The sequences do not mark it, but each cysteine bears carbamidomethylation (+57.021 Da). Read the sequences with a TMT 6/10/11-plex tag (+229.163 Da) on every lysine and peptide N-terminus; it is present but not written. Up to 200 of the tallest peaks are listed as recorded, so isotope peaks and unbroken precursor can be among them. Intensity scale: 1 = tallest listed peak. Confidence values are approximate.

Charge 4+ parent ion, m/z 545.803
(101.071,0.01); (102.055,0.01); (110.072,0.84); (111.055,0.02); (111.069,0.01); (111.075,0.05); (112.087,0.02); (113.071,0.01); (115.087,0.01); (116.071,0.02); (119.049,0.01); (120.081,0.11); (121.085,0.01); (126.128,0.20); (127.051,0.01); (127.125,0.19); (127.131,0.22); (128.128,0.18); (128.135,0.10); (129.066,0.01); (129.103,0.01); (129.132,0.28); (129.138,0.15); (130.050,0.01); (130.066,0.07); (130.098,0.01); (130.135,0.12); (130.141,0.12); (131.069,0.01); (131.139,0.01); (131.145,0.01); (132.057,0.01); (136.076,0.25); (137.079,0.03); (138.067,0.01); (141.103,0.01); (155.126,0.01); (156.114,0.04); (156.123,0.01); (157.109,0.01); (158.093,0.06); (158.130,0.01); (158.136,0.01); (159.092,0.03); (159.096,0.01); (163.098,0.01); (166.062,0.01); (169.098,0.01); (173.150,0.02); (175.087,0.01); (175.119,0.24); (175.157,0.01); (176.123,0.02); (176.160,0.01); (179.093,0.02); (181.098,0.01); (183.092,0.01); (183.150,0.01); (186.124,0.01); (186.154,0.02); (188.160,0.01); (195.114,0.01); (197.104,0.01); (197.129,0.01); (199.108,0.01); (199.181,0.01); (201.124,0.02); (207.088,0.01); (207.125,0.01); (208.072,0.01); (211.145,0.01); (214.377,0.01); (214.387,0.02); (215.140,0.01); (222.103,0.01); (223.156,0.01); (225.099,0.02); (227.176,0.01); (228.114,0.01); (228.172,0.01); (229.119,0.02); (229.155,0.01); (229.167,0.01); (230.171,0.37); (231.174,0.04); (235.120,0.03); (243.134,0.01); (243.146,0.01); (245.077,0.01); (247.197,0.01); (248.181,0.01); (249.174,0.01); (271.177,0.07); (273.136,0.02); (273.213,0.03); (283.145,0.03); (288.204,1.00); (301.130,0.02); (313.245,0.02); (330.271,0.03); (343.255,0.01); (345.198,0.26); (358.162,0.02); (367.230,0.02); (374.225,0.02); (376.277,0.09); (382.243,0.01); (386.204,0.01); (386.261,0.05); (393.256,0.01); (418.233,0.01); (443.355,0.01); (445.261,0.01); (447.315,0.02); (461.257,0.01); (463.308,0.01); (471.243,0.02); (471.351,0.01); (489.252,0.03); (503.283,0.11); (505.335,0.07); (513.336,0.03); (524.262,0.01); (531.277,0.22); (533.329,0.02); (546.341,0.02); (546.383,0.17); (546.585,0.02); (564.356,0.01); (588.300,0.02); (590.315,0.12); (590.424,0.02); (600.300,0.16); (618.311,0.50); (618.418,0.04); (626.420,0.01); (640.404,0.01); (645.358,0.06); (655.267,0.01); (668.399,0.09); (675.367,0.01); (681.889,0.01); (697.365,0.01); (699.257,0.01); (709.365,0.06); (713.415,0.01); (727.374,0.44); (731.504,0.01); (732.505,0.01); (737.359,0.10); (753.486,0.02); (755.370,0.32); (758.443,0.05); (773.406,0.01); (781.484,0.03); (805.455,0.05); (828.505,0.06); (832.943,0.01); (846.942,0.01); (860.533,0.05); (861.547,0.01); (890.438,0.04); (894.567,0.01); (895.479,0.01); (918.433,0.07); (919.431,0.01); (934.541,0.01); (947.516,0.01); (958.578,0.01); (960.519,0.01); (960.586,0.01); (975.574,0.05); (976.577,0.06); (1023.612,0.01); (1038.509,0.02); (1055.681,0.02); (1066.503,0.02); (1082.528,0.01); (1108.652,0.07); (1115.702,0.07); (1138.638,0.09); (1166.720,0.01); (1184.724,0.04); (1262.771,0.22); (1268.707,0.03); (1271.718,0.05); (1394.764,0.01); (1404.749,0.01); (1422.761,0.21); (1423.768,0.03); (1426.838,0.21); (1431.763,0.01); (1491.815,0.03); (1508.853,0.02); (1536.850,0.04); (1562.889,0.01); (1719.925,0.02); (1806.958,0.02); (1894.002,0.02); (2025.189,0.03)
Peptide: DWSHYFKIIEDLR
Confidence in the match: firm
Cleavages seen: 10 of 12; Protein: Keratin, type I cytoskeletal 18 (KRT18, P05783); Residues: 125-137; Organism: Homo sapiens; Neutral mass: 2179.183 Da; Residues whose order the peaks leave open: I9-D11
Annotated peaks: 175.12 y1+, 288.20 y2+, 645.36 y5+, 758.44 y6+, 1115.70 y7+, 1262.77 y8+, 713.42 y9++, 1562.89 y10+, 345.20 b1+, 531.28 b2+, 618.31 b3+, 755.37 b4+, 918.43 b5+, 1422.76 b7+, 157.11 y1-H2O+, 158.09 y1-NH3+, 271.18 y2-NH3+, 386.20 y3-NH3+, 600.30 b3-H2O+, 737.36 b4-H2O+, 1404.75 b7-H2O+, 503.28 a2+, 590.32 a3+, 727.37 a4+, 890.44 a5+, 1394.76 a7+, 197.10 int. SH-CO, 199.18 int. II-CO, 201.12 int. DL-CO, 207.09 int. SH-H2O, 215.14 int. IE-CO, 225.10 int. SH, 227.18 int. II, 229.12 int. DL, 243.13 int. IE, 245.08 int. ED, 273.14 int. HY-CO, 301.13 int. HY, 358.16 int. IED, 443.36 int. KI-CO, 471.24 int. IIED, 471.35 int. KI, 505.34 int. FK, 618.42 int. FKI, 668.40 int. YFK, 731.50 int. FKII, 781.48 int. YFKI, 805.46 int. HYFK, 102.06 E immonium, 110.07 H immonium, 112.09 R-NH3 immonium, 120.08 F immonium, 136.08 Y immonium, 159.09 W immonium, 230.17 cleaved tag, 126.13 reporter, 127.13 reporter, 127.13 reporter, 128.13 reporter, 128.14 reporter, 129.13 reporter, 129.14 reporter, 130.14 reporter, 130.14 reporter, 131.14 reporter, 131.15 reporter, 111.08 H immonium M+1, 121.09 F immonium M+1, 137.08 Y immonium M+1, 176.12 y1+ M+1, 231.17 cleaved tag M+1, 919.43 b5+ M+1, 1423.77 b7+ M+1

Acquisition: The origin of the sample is Homo sapiens. Sample conditions: strain: iPSC line with NKX2-1 GFP and SFTPC tdTomato reporters; material: iPSC-derived alveolar epithelial type 2 cells; genotype: doxycycline-inducible KRAS G12D in AAVS1; extract: whole proteome; tmt mix: doxycycline vs vehicle. Digestion: trypsin. Data acquired on Q Exactive HF-X. Fragments with a clear isotope pattern were recalculated as singly charged ions.